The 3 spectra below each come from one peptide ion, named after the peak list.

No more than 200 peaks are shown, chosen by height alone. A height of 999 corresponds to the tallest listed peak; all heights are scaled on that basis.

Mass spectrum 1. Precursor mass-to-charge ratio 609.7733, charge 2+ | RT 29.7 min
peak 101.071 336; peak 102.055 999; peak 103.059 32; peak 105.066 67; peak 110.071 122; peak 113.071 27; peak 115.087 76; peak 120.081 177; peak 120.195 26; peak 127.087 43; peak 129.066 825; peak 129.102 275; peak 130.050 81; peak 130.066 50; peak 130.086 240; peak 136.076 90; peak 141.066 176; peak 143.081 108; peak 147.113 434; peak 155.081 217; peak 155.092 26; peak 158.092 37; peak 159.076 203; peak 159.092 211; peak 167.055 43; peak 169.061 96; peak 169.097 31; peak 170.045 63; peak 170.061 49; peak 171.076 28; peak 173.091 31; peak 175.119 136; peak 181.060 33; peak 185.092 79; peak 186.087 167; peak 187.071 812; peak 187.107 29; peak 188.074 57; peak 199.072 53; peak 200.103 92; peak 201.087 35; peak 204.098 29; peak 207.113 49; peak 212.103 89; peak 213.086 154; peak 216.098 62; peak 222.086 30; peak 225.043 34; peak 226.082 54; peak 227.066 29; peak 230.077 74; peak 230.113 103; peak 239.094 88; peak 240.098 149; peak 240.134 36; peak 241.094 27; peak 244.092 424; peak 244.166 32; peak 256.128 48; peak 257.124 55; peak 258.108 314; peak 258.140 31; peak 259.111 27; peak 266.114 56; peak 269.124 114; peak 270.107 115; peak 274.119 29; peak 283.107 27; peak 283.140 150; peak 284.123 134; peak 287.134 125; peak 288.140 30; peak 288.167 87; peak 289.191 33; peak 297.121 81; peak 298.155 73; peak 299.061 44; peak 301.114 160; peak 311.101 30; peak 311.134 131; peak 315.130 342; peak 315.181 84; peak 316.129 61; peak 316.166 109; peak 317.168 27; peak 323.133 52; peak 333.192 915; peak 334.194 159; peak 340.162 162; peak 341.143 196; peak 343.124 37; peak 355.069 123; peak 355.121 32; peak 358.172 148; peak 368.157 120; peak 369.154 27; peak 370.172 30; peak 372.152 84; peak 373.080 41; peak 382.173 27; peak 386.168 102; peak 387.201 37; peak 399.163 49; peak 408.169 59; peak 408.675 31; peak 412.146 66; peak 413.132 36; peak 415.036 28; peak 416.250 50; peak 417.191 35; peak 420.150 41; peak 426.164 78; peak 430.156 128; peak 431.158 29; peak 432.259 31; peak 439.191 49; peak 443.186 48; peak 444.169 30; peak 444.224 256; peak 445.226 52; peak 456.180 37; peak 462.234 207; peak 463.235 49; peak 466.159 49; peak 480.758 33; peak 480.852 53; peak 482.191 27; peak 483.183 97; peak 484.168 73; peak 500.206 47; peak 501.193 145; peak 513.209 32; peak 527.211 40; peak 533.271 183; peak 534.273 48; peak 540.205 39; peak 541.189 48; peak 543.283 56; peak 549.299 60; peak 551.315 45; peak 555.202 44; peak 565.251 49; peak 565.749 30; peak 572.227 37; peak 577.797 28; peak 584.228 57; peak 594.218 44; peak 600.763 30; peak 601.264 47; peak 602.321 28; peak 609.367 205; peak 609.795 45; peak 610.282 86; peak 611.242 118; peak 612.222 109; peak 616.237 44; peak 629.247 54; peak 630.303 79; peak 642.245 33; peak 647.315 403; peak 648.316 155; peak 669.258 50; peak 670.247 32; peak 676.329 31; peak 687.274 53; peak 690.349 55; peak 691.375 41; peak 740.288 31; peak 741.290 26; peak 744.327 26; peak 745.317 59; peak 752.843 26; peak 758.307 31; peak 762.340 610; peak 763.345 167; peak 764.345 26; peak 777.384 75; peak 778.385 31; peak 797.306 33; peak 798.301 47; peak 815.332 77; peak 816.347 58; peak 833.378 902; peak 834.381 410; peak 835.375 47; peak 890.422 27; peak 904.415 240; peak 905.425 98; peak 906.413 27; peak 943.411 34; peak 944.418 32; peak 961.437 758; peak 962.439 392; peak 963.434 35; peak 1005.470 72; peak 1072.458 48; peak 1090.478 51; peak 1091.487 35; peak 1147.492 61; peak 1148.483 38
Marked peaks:
| m/z | ion |
|---|---|
| 101.071 | a2 |
| 102.055 | immonium E |
| 103.059 | immonium E isotope |
| 115.087 | internal AA-28 |
| 129.066 | b2 |
| 129.102 | y1-18 |
| 130.086 | y1-17 |
| 143.081 | internal AA |
| 147.113 | y1 |
| 158.092 | internal NA-28 |
| 159.076 | internal GE-28 |
| 159.092 | immonium W |
| 169.061 | internal GE-18 |
| 173.091 | internal AE-28 |
| 186.087 | internal NA |
| 187.071 | internal GE |
| 188.074 | internal GE isotope |
| 200.103 | internal GAA |
| 201.087 | internal AE |
| 226.082 | internal GEG-18 |
| 230.077 | internal DN |
| 230.113 | a3 |
| 240.098 | b3-18 |
| 244.092 | internal GEG |
| 258.108 | b3 |
| 259.111 | b3 isotope |
| 287.134 | a4 |
| 288.140 | a4 isotope |
| 297.121 | b4-18 |
| 301.114 | internal ADN |
| 315.130 | b4 |
| 315.181 | y2-18 |
| 316.129 | internal EW |
| 316.166 | y2-17 |
| 317.168 | y2-17 isotope |
| 333.192 | y2 |
| 334.194 | y2 isotope |
| 358.172 | a5 |
| 368.157 | b5-18 |
| 372.152 | internal AADN |
| 386.168 | b5 |
| 417.191 | y7^2+ |
| 430.156 | internal DNAE |
| 431.158 | internal DNAE isotope |
| 439.191 | b6-18 |
| 444.224 | y3-18 |
| 445.226 | y3-18 isotope |
| 462.234 | y3 |
| 463.235 | y3 isotope |
| 533.271 | y4 |
| 534.273 | y4 isotope |
| 565.251 | y11-18^2+ |
| 565.749 | y11-18^2+ isotope |
| 572.227 | b7 |
| 600.763 | p-18^2+ |
| 601.264 | p-17^2+ |
| 647.315 | y5 |
| 648.316 | y5 isotope |
| 740.288 | b9-17 |
| 741.290 | b9-17 isotope |
| 744.327 | y6-18 |
| 745.317 | y6-17 |
| 762.340 | y6 |
| 763.345 | y6 isotope |
| 764.345 | y6 2nd isotope |
| 816.347 | y7-17 |
| 833.378 | y7 |
| 834.381 | y7 isotope |
| 904.415 | y8 |
| 905.425 | y8 isotope |
| 961.437 | y9 |
| 962.439 | y9 isotope |
| 963.434 | y9 2nd isotope |
| 1090.478 | y10 |
| 1091.487 | y10 isotope |
| 1147.492 | y11 |
Ranking:
1. AGEGAADNAEWK [99%]
Modifications: none | Precursor error: +0.6 ppm | Neutral mass: 1217.532 Da | Residues whose order the peaks leave open: none

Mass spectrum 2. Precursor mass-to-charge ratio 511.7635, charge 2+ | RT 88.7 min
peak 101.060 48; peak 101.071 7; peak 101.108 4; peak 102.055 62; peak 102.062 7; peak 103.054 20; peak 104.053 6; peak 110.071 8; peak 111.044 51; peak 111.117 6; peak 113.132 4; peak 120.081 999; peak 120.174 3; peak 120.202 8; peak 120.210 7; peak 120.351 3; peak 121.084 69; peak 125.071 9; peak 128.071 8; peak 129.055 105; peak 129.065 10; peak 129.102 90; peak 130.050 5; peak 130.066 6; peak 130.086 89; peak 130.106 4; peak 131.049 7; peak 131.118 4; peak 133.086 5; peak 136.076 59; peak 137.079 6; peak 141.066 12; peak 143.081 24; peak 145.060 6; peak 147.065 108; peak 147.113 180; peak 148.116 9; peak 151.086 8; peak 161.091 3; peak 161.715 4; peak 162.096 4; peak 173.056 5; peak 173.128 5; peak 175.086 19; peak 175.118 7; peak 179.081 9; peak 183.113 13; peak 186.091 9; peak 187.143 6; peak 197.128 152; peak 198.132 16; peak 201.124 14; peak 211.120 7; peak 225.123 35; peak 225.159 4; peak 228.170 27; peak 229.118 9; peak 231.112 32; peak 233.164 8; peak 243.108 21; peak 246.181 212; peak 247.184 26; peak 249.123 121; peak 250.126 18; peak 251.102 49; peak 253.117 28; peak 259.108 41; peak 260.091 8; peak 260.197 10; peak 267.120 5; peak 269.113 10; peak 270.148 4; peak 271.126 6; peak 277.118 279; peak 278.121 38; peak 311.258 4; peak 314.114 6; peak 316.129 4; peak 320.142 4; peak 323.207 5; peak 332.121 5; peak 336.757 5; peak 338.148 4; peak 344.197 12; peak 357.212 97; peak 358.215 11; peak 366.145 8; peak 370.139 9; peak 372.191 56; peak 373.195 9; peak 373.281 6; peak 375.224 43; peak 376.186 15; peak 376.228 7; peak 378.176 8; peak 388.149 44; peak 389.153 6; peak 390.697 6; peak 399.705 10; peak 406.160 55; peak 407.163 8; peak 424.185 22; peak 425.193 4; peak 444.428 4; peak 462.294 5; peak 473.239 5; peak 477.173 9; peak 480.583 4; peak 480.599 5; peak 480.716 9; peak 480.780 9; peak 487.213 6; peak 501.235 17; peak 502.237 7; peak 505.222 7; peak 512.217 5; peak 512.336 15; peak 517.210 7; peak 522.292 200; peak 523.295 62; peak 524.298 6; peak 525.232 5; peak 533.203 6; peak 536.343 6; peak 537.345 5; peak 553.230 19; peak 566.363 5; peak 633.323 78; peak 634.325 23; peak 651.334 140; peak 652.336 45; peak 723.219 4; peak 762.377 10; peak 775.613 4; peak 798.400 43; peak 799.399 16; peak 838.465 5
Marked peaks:
| m/z | ion |
|---|---|
| 101.071 | immonium Q |
| 101.108 | immonium K |
| 102.055 | immonium E |
| 120.081 | immonium F |
| 129.102 | y1-18 |
| 130.086 | y1-17 |
| 147.113 | y1 |
| 148.116 | y1 isotope |
| 197.128 | a2 |
| 198.132 | a2 isotope |
| 201.124 | internal EV-28 |
| 225.123 | b2 |
| 228.170 | y2-18 |
| 229.118 | internal EV |
| 246.181 | y2 |
| 247.184 | y2 isotope |
| 249.123 | internal FE-28 |
| 250.126 | internal FE-28 isotope |
| 259.108 | internal FE-18 |
| 277.118 | internal FE |
| 278.121 | internal FE isotope |
| 344.197 | a3 |
| 357.212 | y3-18 |
| 358.215 | y3-18 isotope |
| 372.191 | b3 |
| 373.195 | b3 isotope |
| 375.224 | y3 |
| 376.186 | internal FEV |
| 376.228 | y3 isotope |
| 388.149 | internal EFE-18 |
| 389.153 | internal EFE-18 isotope |
| 390.697 | y6-18^2+ |
| 399.705 | y6^2+ |
| 406.160 | internal EFE |
| 407.163 | internal EFE isotope |
| 424.185 | internal FEF |
| 425.193 | internal FEF isotope |
| 473.239 | a4 |
| 501.235 | b4 |
| 502.237 | b4 isotope |
| 522.292 | y4 |
| 523.295 | y4 isotope |
| 524.298 | y4 2nd isotope |
| 553.230 | internal FEFE |
| 633.323 | y5-18 |
| 634.325 | y5-18 isotope |
| 651.334 | y5 |
| 652.336 | y5 isotope |
| 798.400 | y6 |
| 799.399 | y6 isotope |
Ranking:
1. (pyro)-QLFEFEVK [99%]
Modifications: cyclisation to pyroglutamate on the N-terminus | Precursor error: +0.4 ppm | Neutral mass: 1021.512 Da | Residues whose order the peaks leave open: Q1-L2

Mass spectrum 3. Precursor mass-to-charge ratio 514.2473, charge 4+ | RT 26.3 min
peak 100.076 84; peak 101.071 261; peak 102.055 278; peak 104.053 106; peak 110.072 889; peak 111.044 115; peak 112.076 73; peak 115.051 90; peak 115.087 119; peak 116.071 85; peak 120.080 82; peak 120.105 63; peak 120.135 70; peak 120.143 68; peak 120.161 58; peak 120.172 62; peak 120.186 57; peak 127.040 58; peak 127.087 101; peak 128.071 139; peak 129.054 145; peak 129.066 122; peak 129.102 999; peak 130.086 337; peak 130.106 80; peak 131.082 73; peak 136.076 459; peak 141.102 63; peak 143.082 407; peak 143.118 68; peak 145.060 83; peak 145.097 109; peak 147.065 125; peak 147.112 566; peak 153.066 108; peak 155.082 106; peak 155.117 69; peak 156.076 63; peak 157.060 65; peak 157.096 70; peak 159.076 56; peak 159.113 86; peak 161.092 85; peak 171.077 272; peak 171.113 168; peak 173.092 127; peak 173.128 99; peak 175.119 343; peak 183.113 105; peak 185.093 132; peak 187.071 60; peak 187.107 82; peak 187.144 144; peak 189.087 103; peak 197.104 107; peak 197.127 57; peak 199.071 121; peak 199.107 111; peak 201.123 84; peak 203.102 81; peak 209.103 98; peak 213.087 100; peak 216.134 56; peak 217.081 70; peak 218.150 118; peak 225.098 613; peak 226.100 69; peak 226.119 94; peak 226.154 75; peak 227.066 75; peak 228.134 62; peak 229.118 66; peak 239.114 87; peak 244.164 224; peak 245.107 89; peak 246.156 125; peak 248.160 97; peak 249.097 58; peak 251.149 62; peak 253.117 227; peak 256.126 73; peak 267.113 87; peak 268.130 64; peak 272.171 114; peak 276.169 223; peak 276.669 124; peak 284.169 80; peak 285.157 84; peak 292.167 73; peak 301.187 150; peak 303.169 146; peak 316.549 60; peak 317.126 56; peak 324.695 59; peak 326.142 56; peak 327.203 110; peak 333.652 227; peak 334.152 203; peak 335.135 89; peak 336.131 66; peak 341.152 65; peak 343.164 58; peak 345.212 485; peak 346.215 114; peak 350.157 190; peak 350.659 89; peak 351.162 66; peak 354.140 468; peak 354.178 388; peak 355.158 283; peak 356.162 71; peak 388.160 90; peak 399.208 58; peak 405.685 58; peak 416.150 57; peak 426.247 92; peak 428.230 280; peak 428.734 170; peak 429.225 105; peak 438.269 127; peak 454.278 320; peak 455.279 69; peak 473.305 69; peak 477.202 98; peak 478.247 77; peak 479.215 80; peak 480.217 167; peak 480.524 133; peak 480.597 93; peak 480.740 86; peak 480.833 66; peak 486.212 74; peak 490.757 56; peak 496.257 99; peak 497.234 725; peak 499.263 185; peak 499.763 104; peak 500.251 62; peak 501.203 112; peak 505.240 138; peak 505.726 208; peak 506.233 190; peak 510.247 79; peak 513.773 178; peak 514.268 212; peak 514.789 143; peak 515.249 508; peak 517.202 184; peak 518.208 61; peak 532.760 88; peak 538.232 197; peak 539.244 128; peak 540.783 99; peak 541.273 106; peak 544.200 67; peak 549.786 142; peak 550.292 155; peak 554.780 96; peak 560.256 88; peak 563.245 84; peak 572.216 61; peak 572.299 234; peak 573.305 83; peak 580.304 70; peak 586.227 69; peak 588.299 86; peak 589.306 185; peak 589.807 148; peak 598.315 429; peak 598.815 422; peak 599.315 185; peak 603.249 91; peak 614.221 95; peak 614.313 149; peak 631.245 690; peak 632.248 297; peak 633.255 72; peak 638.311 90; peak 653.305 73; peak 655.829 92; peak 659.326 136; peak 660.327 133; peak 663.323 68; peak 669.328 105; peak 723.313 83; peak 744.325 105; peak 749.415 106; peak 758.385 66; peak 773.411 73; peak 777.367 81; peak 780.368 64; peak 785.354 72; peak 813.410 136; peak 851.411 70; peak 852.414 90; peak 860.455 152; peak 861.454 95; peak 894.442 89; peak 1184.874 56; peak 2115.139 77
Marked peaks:
| m/z | ion |
|---|---|
| 102.055 | immonium E |
| 110.072 | immonium H |
| 116.071 | y2-17^2+ |
| 129.102 | y1-18 |
| 130.086 | y1-17 |
| 130.106 | y1-18 isotope |
| 136.076 | immonium Y |
| 147.112 | y1 |
| 197.104 | a2 |
| 225.098 | b2 |
| 226.100 | b2 isotope |
| 248.160 | y2 |
| 326.142 | a3 |
| 327.203 | y3-18 |
| 336.131 | b3-18 |
| 345.212 | y3 |
| 346.215 | y3 isotope |
| 354.140 | b3 |
| 388.160 | internal SHY |
| 399.208 | y10^3+ |
| 429.225 | internal HYK |
| 473.305 | y4 |
| 499.263 | y8^2+ |
| 499.763 | y8^2+ isotope |
| 517.202 | b4 |
| 518.208 | b4 isotope |
| 540.783 | y9-18^2+ |
| 541.273 | y9-17^2+ |
| 549.786 | y9^2+ |
| 550.292 | y9^2+ isotope |
| 560.256 | internal PTHSH |
| 589.306 | y10-18^2+ |
| 589.807 | y10-18^2+ isotope |
| 598.315 | y10^2+ |
| 598.815 | y10^2+ isotope |
| 599.315 | y10^2+ 2nd isotope |
| 603.249 | a5 |
| 614.221 | b5-17 |
| 631.245 | b5 |
| 632.248 | b5 isotope |
| 633.255 | b5 2nd isotope |
| 655.829 | y11^2+ |
| 744.325 | b6 |
| 860.455 | y7 |
| 861.454 | y7 isotope |
Ranking:
1. SHEYNIDPTHSHYKPTK [99%]
Modifications: none | Precursor error: -2.6 ppm | Neutral mass: 2052.960 Da | Residues whose order the peaks leave open: S1-H2, S11-Y13

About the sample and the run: Derived from Drosophila melanogaster. Proteolytic enzyme: trypsin. Instrument: Q Exactive, HCD.